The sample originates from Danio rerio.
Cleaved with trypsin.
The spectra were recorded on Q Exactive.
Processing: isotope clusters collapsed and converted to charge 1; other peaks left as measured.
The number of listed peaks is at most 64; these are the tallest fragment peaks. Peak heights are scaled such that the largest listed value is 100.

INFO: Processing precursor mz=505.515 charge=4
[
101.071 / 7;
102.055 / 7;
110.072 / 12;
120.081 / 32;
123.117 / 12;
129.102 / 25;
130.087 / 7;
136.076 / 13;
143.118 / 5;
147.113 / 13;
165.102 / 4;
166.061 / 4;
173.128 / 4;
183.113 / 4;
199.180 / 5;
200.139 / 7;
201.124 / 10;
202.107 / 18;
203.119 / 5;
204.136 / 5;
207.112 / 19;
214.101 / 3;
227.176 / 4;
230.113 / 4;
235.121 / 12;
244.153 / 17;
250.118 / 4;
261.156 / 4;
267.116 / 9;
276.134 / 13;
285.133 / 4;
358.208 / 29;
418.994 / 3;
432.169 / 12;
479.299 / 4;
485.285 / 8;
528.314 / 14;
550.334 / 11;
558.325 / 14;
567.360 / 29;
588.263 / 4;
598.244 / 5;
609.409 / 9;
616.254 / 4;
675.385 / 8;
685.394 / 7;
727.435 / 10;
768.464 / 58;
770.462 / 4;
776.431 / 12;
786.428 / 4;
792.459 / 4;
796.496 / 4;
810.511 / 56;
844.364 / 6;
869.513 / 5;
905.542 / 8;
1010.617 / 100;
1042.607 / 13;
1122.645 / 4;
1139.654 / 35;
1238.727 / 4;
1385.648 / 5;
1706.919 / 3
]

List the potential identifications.
M[+15.9949]FQETQVPHLLEAGFKK
Chance of being right: 99%

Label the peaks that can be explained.
147.113: y1 +K, 479.299: y4 +GFK, 550.334: y5 +A, 792.459: y7 +LE, 905.542: y8 +L, 1042.607: y9 +H, 1139.654: y10 +P, 1238.727: y11 +V, 129.102: y1-H2O, 130.087: y1-NH3, 675.385: y12-NH3^2, 1706.919: y15-H2O, 267.116: a2, 276.134: internal AGF, 101.071: imm(Q), 102.055: imm(E), 110.072: imm(H), 120.081: imm(F)

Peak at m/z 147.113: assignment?
m/z 147.113 is assigned as y1, that is, the last residue (K), charge 1+.